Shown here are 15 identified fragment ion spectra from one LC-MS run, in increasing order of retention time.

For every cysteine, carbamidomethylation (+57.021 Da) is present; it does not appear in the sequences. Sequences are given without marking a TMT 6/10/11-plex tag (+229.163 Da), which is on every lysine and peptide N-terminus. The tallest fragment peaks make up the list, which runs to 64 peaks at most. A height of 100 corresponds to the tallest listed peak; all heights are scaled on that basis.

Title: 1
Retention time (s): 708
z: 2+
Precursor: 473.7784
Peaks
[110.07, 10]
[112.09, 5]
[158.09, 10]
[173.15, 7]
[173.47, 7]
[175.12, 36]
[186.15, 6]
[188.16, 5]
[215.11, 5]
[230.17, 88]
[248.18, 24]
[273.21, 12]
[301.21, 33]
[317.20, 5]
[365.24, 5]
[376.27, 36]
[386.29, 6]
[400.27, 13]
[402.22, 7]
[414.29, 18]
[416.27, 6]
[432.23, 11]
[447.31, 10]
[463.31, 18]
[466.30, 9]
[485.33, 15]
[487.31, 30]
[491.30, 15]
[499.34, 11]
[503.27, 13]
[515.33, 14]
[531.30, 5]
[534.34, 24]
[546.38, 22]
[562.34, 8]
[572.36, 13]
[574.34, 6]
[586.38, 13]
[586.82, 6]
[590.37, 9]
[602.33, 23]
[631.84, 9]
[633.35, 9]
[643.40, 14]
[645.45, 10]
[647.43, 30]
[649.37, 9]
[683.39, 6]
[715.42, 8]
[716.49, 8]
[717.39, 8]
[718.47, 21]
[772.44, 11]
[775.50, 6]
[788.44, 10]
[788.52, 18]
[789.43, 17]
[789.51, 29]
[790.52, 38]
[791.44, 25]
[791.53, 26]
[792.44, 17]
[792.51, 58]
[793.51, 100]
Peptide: SDAVLGR, 90%
Modified residues: only the fixed ones
Molecular formula: C37[13C]4H72N11[15N]O13
Organism: Chaetomium thermophilum
Fragment ions: 175.12 = y1, 515.33 = y5, 317.20 = b1, 432.23 = b2, 503.27 = b3, 602.33 = b4, 715.42 = b5, 772.44 = b6, 158.09 = y1-NH3, 215.11 = y2-NH3, 574.34 = a4, 112.09 = immonium R-NH3, 230.17 = tag ion

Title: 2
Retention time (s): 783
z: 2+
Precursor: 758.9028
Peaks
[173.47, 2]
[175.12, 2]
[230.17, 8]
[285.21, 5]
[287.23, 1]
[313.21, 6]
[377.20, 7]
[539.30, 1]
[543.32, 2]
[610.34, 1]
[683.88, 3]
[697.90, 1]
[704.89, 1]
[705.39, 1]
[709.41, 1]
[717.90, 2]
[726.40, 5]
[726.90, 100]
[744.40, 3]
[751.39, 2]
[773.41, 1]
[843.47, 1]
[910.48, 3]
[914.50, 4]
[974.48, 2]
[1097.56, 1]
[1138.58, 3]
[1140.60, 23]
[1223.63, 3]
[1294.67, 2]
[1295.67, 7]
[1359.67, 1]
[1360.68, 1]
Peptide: M[Oxidation]PEAVSNPTLGR, 99%
Modified residues: oxidation on M1
Molecular formula: C61[13C]4H110N17[15N]O21S
Organism: Chaetomium thermophilum
Fragment ions: 175.12 = y1, 543.32 = y5, 744.40 = y7, 843.47 = y8, 914.50 = y9, 1140.60 = y11, 377.20 = b1, 773.41 = b5, 974.48 = b7, 539.30 = b3-CH4SO, 610.34 = b4-CH4SO, 709.41 = b5-CH4SO, 910.48 = b7-CH4SO, 726.90 = precursor-CH4SO 2+, 230.17 = tag ion

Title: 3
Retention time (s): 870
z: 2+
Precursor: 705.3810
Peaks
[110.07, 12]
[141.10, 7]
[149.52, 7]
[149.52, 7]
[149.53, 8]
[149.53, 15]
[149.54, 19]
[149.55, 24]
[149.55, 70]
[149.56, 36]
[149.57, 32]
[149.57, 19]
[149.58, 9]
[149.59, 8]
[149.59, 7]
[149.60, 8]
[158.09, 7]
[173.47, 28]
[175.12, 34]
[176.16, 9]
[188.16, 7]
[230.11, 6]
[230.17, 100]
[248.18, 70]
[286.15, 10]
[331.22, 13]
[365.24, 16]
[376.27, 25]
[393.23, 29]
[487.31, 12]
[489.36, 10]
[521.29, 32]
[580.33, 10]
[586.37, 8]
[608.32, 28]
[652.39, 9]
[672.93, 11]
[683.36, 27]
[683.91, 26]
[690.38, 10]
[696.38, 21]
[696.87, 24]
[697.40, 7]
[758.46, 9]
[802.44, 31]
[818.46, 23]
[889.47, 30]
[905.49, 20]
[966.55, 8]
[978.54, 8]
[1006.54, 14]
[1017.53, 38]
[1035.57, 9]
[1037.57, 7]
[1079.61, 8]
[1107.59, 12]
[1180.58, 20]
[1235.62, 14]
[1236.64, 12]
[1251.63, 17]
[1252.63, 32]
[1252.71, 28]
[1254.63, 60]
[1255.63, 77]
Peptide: YQSPLSTTQR, 99%
Modified residues: only the fixed ones
Molecular formula: C58[13C]4H101N16[15N]O20
Organism: Chaetomium thermophilum
Fragment ions: 175.12 = y1, 802.44 = y7, 889.47 = y8, 1017.53 = y9, 393.23 = b1, 521.29 = b2, 608.32 = b3, 818.46 = b5, 905.49 = b6, 1006.54 = b7, 1107.59 = b8, 158.09 = y1-NH3, 286.15 = y2-NH3, 365.24 = a1, 580.33 = a3, 978.54 = a7, 696.38 = precursor-H2O 2+, 696.87 = precursor-NH3 2+, 230.17 = tag ion

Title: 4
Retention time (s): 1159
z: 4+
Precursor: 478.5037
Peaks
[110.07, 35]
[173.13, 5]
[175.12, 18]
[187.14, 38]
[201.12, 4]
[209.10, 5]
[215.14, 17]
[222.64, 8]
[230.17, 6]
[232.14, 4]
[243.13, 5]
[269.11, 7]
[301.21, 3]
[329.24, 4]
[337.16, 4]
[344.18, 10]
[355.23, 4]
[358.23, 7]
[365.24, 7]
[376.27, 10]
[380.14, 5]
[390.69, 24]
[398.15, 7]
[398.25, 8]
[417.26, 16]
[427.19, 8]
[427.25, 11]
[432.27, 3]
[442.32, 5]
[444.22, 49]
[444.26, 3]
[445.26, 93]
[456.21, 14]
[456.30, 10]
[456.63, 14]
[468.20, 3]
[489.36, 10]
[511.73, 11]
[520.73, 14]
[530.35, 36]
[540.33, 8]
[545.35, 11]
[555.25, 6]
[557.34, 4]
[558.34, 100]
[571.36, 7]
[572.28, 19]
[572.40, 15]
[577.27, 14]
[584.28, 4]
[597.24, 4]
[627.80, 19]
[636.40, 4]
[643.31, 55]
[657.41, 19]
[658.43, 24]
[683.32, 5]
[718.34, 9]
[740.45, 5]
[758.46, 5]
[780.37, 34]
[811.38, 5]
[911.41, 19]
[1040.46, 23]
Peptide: AGSIVTIEMHAQPGDR, 99%
Modified residues: only the fixed ones
Molecular formula: C78[13C]4H136N23[15N]O26S
Organism: Chaetomium thermophilum
Fragment ions: 175.12 = y1, 444.22 = y4, 572.28 = y5, 643.31 = y6, 780.37 = y7, 390.69 = y7 2+, 911.41 = y8, 456.21 = y8 2+, 1040.46 = y9, 520.73 = y9 2+, 577.27 = y10 2+, 627.80 = y11 2+, 301.21 = b1, 358.23 = b2, 445.26 = b3, 558.34 = b4, 657.41 = b5, 758.46 = b6, 427.19 = y4-NH3, 555.25 = y5-NH3, 511.73 = y9-H2O 2+, 427.25 = b3-H2O, 540.33 = b4-H2O, 740.45 = b6-H2O, 417.26 = a3, 530.35 = a4, 173.13 = internal SI-CO, 187.14 = internal TI-CO, 201.12 = internal SI, 209.10 = internal HA, 215.14 = internal TI, 243.13 = internal IE, 269.11 = internal MH, 337.16 = internal HAQ, 344.18 = internal TIE, 380.14 = internal EMH-H2O, 398.15 = internal EMH, 468.20 = internal MHAQ, 110.07 = immonium H, 230.17 = tag ion

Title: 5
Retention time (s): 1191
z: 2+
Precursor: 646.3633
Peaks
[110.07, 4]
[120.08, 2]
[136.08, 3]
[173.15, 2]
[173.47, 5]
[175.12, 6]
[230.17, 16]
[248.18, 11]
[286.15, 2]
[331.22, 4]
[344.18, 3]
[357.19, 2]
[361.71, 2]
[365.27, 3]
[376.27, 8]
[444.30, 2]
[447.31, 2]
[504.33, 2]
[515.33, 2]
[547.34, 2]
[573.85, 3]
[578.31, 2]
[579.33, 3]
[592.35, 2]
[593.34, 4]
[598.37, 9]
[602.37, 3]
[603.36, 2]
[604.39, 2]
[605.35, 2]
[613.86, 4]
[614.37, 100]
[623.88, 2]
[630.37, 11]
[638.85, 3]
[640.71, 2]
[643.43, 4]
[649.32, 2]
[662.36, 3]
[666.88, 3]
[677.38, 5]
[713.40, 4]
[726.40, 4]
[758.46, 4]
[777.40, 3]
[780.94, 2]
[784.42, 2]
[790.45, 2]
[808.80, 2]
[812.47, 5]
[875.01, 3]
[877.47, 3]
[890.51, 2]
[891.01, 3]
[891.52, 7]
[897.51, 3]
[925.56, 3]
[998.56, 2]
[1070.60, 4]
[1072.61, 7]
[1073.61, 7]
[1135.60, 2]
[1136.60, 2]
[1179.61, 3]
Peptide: TIADM[Oxidation]VLQR, 90%
Modified residues: oxidation on M5
Molecular formula: C52[13C]4H99N14[15N]O17S
Organism: Chaetomium thermophilum
Fragment ions: 175.12 = y1, 662.36 = y5, 331.22 = b1, 444.30 = b2, 515.33 = b3, 630.37 = b4, 777.40 = b5, 286.15 = y2-NH3, 598.37 = y5-CH4SO, 897.51 = y8-CH4SO, 713.40 = b5-CH4SO, 812.47 = b6-CH4SO, 925.56 = b7-CH4SO, 602.37 = a4, 614.37 = precursor-CH4SO 2+, 230.17 = tag ion

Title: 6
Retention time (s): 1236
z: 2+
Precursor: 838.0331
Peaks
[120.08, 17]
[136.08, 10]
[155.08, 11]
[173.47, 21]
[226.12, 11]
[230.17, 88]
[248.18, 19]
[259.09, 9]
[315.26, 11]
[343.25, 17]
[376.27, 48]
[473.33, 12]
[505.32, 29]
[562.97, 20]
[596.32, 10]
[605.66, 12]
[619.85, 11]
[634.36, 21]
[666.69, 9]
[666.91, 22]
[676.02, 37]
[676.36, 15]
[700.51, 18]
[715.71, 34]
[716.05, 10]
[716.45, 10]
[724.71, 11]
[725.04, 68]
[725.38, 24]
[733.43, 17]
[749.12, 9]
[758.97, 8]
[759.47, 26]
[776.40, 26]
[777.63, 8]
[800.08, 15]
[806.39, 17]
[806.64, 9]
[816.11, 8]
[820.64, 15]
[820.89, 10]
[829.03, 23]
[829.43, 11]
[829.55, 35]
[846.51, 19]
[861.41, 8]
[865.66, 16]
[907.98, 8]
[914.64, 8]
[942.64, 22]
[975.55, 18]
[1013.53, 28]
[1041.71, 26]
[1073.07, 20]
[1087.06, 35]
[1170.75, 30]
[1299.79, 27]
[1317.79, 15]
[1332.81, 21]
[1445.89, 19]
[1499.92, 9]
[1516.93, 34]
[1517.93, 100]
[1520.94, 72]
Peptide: IKEIVEEK, 99%
Modified residues: only the fixed ones
Molecular formula: C68[13C]12H138N13[15N]3O21
Organism: Chaetomium thermophilum
Fragment ions: 376.27 = y1, 505.32 = y2, 634.36 = y3, 733.43 = y4, 846.51 = y5, 975.55 = y6, 1332.81 = y7, 666.91 = y7 2+, 343.25 = b1, 700.51 = b2, 829.55 = b3, 942.64 = b4, 1041.71 = b5, 1170.75 = b6, 1299.79 = b7, 315.26 = a1, 914.64 = a4, 829.03 = precursor-H2O 2+, 230.17 = tag ion

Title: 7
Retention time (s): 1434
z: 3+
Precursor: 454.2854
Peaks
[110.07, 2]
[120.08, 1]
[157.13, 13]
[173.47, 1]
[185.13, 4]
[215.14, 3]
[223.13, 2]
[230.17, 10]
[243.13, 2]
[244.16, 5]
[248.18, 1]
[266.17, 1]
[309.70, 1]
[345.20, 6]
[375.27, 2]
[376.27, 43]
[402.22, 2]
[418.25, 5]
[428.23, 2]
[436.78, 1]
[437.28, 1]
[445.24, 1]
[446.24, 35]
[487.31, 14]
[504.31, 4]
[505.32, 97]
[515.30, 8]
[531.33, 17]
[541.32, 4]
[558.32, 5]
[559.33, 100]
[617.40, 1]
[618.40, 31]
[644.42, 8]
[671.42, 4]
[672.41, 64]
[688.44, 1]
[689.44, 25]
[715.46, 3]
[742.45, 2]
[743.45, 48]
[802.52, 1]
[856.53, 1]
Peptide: DTLIAIEK, 99%
Modified residues: only the fixed ones
Molecular formula: C56[13C]8H111N11[15N]2O18
Organism: Chaetomium thermophilum
Fragment ions: 376.27 = y1, 505.32 = y2, 618.40 = y3, 309.70 = y3 2+, 689.44 = y4, 802.52 = y5, 345.20 = b1, 446.24 = b2, 559.33 = b3, 672.41 = b4, 743.45 = b5, 856.53 = b6, 487.31 = y2-H2O, 244.16 = y2-H2O 2+, 428.23 = b2-H2O, 541.32 = b3-H2O, 418.25 = a2, 531.33 = a3, 644.42 = a4, 715.46 = a5, 157.13 = internal IA-CO, 185.13 = internal IA, 215.14 = internal TL, 243.13 = internal IE, 230.17 = tag ion

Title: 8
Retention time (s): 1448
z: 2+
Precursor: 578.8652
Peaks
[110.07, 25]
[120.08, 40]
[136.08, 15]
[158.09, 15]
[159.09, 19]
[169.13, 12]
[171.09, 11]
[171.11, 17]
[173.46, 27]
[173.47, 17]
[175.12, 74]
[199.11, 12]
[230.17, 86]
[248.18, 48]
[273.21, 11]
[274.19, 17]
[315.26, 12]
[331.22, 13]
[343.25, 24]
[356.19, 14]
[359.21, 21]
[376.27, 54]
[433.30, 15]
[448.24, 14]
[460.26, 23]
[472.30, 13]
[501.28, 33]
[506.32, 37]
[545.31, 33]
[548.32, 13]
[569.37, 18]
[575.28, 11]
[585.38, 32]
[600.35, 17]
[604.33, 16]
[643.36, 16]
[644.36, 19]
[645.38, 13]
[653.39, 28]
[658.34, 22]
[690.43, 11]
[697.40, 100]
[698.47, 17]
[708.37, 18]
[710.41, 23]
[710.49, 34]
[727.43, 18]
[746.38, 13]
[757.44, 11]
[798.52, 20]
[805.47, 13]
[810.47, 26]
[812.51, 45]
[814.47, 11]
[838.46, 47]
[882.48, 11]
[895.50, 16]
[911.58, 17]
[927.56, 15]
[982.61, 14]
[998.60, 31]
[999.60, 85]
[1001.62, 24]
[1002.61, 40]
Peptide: ELLLNVAR, 99%
Modified residues: only the fixed ones
Molecular formula: C49[13C]4H94N13[15N]O14
Organism: Chaetomium thermophilum
Fragment ions: 175.12 = y1, 798.52 = y7, 359.21 = b1, 472.30 = b2, 585.38 = b3, 698.47 = b4, 812.51 = b5, 911.58 = b6, 982.61 = b7, 158.09 = y1-NH3, 331.22 = a1, 230.17 = tag ion

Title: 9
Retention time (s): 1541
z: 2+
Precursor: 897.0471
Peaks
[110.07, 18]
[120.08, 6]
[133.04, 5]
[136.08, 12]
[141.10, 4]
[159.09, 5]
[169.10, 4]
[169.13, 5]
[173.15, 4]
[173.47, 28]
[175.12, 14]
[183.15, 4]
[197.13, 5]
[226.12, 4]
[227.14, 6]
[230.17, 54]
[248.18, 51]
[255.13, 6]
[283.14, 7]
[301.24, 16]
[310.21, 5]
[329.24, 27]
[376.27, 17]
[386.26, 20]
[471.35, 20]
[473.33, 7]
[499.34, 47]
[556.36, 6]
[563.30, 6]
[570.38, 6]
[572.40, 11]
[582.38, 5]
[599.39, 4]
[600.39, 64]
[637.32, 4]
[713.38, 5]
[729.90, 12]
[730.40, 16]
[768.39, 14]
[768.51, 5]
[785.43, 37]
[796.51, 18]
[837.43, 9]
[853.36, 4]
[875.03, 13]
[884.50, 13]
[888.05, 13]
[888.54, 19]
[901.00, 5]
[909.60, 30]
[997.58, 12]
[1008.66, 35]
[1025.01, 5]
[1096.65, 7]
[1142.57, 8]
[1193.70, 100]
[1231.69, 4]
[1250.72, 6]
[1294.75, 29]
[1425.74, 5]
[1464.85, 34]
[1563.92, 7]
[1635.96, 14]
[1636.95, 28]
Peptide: VGLTPVIVPQGIQSR, 99%
Modified residues: only the fixed ones
Molecular formula: C78[13C]4H142N21[15N]O22
Organism: Chaetomium thermophilum
Fragment ions: 175.12 = y1, 785.43 = y7, 884.50 = y8, 997.58 = y9, 1096.65 = y10, 1193.70 = y11, 1294.75 = y12, 1464.85 = y14, 329.24 = b1, 386.26 = b2, 499.34 = b3, 600.39 = b4, 796.51 = b6, 909.60 = b7, 1008.66 = b8, 768.39 = y7-NH3, 582.38 = b4-H2O, 301.24 = a1, 471.35 = a3, 572.40 = a4, 768.51 = a6, 888.05 = precursor-H2O 2+, 888.54 = precursor-NH3 2+, 169.13 = internal PV-CO, 197.13 = internal PV, 226.12 = internal PQ, 283.14 = internal PQG, 310.21 = internal PVI, 230.17 = tag ion

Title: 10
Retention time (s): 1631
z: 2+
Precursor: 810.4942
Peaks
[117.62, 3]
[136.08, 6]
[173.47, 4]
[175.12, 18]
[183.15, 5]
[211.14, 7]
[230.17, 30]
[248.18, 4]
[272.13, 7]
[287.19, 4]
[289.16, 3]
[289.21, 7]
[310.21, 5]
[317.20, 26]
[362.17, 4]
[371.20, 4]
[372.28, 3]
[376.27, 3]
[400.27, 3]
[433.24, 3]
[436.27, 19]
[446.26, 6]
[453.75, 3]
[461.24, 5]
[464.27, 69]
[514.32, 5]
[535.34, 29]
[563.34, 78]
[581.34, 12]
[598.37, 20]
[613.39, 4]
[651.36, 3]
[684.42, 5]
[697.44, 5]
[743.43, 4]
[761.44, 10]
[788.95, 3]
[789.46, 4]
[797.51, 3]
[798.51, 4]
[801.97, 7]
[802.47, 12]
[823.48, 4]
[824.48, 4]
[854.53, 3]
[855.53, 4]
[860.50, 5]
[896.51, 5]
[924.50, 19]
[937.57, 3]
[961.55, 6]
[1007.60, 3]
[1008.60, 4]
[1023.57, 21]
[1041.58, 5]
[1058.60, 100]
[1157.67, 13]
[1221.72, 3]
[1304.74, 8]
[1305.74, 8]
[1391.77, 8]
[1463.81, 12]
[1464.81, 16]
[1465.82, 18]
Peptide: GINVALGPVAGPLGR, 90%
Modified residues: only the fixed ones
Molecular formula: C70[13C]4H127N20[15N]O19
Organism: Chaetomium thermophilum
Fragment ions: 175.12 = y1, 823.48 = y9, 1007.60 = y11, 287.19 = b1, 400.27 = b2, 514.32 = b3, 613.39 = b4, 684.42 = b5, 797.51 = b6, 854.53 = b7, 372.28 = a2, 230.17 = tag ion

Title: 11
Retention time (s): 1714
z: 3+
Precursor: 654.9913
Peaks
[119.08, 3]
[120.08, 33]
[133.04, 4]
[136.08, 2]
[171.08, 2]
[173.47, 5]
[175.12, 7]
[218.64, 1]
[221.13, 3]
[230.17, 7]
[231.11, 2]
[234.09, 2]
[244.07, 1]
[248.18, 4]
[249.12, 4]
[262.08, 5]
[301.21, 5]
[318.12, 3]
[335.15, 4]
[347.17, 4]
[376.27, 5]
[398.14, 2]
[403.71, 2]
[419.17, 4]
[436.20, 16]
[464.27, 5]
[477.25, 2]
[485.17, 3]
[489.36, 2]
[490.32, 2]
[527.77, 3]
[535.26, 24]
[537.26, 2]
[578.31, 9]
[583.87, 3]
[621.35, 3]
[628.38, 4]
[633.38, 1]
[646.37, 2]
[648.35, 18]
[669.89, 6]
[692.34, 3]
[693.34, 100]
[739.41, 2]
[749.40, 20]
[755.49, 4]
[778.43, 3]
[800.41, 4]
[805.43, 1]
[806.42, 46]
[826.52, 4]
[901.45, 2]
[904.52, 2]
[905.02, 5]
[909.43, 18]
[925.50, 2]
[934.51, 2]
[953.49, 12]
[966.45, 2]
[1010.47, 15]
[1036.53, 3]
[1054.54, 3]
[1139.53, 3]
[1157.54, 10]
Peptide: AYNDIFTCTLVTCR, 99%
Modified residues: only the fixed ones
Molecular formula: C82[13C]4H136N21[15N]O26S2
Organism: Chaetomium thermophilum
Fragment ions: 175.12 = y1, 335.15 = y2, 436.20 = y3, 535.26 = y4, 648.35 = y5, 749.40 = y6, 909.43 = y7, 1010.47 = y8, 1157.54 = y9, 301.21 = b1, 464.27 = b2, 578.31 = b3, 693.34 = b4, 806.42 = b5, 953.49 = b6, 1054.54 = b7, 318.12 = y2-NH3, 419.17 = y3-NH3, 1139.53 = y9-H2O, 1036.53 = b7-H2O, 778.43 = a5, 925.50 = a6, 221.13 = internal FT-CO, 231.11 = internal FT-H2O, 234.09 = internal TC-CO, 244.07 = internal TC-H2O, 249.12 = internal FT, 262.08 = internal TC, 120.08 = immonium F, 133.04 = immonium C(cam), 136.08 = immonium Y, 230.17 = tag ion

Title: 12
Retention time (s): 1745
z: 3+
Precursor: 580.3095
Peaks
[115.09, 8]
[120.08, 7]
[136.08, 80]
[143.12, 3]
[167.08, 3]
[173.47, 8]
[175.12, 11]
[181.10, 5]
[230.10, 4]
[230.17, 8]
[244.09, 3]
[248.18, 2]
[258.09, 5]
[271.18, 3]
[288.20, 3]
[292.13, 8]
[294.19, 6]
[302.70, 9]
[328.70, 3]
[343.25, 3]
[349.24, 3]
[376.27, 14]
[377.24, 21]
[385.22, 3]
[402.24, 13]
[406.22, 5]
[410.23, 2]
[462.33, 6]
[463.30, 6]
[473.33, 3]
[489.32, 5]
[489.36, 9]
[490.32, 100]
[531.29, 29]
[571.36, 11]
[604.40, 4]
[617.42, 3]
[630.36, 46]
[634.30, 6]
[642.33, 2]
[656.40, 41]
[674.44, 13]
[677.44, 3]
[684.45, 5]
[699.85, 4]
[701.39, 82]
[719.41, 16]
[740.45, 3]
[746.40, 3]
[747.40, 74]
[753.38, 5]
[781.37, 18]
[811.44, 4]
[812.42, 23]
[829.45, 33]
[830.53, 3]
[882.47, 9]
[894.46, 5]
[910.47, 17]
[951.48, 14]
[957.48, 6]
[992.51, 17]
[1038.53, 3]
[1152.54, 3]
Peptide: FLPCYQAVENLR, 99%
Modified residues: only the fixed ones
Molecular formula: C76[13C]4H124N19[15N]O21S
Organism: Chaetomium thermophilum
Fragment ions: 175.12 = y1, 288.20 = y2, 402.24 = y3, 531.29 = y4, 630.36 = y5, 701.39 = y6, 829.45 = y7, 992.51 = y8, 1152.54 = y9, 377.24 = b1, 490.32 = b2, 747.40 = b4, 910.47 = b5, 1038.53 = b6, 271.18 = y2-NH3, 385.22 = y3-NH3, 811.44 = y7-H2O, 812.42 = y7-NH3, 406.22 = y7-H2O 2+, 349.24 = a1, 462.33 = a2, 719.41 = a4, 882.47 = a5, 230.10 = internal PC-CO, 244.09 = internal EN, 258.09 = internal PC, 292.13 = internal YQ, 120.08 = immonium F, 136.08 = immonium Y, 230.17 = tag ion

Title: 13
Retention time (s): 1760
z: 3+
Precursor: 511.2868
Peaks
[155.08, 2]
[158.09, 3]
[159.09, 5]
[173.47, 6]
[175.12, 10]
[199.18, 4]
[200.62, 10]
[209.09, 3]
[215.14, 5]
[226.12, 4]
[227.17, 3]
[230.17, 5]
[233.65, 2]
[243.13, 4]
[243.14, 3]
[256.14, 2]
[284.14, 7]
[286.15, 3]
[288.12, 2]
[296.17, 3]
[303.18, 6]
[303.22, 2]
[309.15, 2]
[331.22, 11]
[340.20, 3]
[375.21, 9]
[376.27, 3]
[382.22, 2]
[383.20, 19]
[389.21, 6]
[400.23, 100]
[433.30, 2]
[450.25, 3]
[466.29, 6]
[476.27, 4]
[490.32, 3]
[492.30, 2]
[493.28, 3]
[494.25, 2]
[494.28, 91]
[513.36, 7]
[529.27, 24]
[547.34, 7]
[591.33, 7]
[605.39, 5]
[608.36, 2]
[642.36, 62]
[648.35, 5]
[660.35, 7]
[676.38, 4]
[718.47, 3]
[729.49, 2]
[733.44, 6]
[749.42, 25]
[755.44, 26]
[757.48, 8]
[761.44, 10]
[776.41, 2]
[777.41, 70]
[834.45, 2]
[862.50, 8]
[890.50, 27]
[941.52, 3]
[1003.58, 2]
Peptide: TYPWLLEPGAR, 99%
Modified residues: only the fixed ones
Molecular formula: C70[13C]4H111N16[15N]O18
Organism: Chaetomium thermophilum
Fragment ions: 175.12 = y1, 303.18 = y3, 400.23 = y4, 200.62 = y4 2+, 529.27 = y5, 642.36 = y6, 755.44 = y7, 941.52 = y8, 331.22 = b1, 494.28 = b2, 591.33 = b3, 777.41 = b4, 890.50 = b5, 1003.58 = b6, 158.09 = y1-NH3, 286.15 = y3-NH3, 382.22 = y4-H2O, 383.20 = y4-NH3, 476.27 = b2-H2O, 303.22 = a1, 466.29 = a2, 749.42 = a4, 862.50 = a5, 155.08 = internal PG, 199.18 = internal LL-CO, 215.14 = internal LE-CO, 226.12 = internal PGA, 227.17 = internal LL, 243.13 = internal LE, 256.14 = internal PW-CO, 284.14 = internal PW, 159.09 = immonium W, 230.17 = tag ion

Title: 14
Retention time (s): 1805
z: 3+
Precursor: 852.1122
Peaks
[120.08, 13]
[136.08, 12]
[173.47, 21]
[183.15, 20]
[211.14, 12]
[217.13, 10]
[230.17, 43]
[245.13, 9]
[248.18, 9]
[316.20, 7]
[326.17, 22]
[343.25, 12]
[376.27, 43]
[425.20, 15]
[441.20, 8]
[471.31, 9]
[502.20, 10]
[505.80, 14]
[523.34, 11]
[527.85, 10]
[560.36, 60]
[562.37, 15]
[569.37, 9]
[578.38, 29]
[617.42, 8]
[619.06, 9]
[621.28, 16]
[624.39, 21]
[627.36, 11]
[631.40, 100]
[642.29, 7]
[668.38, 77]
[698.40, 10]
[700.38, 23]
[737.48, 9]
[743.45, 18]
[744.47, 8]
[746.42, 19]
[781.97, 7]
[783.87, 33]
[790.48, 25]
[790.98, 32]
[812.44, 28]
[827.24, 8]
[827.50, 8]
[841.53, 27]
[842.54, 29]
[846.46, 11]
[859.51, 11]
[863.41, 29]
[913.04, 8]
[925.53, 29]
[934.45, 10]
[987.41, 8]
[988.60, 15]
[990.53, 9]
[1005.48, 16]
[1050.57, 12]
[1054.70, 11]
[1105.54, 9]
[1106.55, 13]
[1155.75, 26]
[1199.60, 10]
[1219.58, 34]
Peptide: TPAGAANLPAM[Oxidation]ADFDEITFK, 90%
Modified residues: oxidation on M11
Molecular formula: C109[13C]8H182N24[15N]2O35S
Organism: Chaetomium thermophilum
Fragment ions: 376.27 = y1, 523.34 = y2, 624.39 = y3, 737.48 = y4, 627.36 = b5, 698.40 = b6, 812.44 = b7, 925.53 = b8, 471.31 = a3, 120.08 = immonium F, 230.17 = tag ion

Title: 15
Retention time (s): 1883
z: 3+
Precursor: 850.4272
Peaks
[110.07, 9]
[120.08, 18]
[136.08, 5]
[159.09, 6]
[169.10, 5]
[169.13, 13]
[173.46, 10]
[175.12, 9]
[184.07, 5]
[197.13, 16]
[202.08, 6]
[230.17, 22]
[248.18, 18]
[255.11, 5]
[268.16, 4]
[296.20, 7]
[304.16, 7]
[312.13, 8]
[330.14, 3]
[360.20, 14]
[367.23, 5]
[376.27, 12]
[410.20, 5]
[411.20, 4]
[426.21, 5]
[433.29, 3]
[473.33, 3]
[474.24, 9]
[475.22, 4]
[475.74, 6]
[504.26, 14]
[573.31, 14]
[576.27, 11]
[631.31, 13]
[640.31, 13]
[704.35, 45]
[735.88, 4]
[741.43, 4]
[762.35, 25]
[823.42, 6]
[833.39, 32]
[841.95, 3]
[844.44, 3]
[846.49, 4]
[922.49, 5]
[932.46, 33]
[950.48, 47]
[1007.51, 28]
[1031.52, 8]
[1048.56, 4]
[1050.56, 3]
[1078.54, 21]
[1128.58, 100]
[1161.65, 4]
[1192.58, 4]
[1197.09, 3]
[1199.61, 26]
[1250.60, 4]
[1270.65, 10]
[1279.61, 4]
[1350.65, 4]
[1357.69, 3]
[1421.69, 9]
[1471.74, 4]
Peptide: EDVMFVGANSAAPVVAWTDNAR, 99%
Modified residues: only the fixed ones
Molecular formula: C109[13C]4H174N29[15N]O35S
Organism: Chaetomium thermophilum
Fragment ions: 175.12 = y1, 360.20 = y3, 475.22 = y4, 576.27 = y5, 762.35 = y6, 833.39 = y7, 932.46 = y8, 1031.52 = y9, 1128.58 = y10, 1199.61 = y11, 1270.65 = y12, 1357.69 = y13, 1471.74 = y14, 474.24 = b2, 573.31 = b3, 704.35 = b4, 950.48 = b6, 1007.51 = b7, 1078.54 = b8, 1192.58 = b9, 1279.61 = b10, 1350.65 = b11, 1421.69 = b12, 922.49 = a6, 169.10 = internal AP, 169.13 = internal PV-CO, 184.07 = internal NS-H2O, 197.13 = internal PV, 202.08 = internal NS, 268.16 = internal APV, 296.20 = internal PVV, 330.14 = internal GANS, 367.23 = internal APVV, 120.08 = immonium F, 159.09 = immonium W, 230.17 = tag ion
Probably co-isolated: FDLGALMALHGESSEEAGQK (3+, m/z 850.11): 376.27 = y1, 846.49 = b6, 1048.56 = b8, 1161.65 = b9, 1250.60 = y10

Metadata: Sample organism: Thermochaetoides thermophila. Sample conditions: strain: CGMCC 3.17990; material: mycelium; medium: CCM medium; time: 3 days growth; temperature: 30, 50 and 55 °C mixed in one TMT set; fraction: 18. Proteins were cut into peptides with trypsin. The fragmentation method was HCD, and the measurements were made on Q Exactive Plus.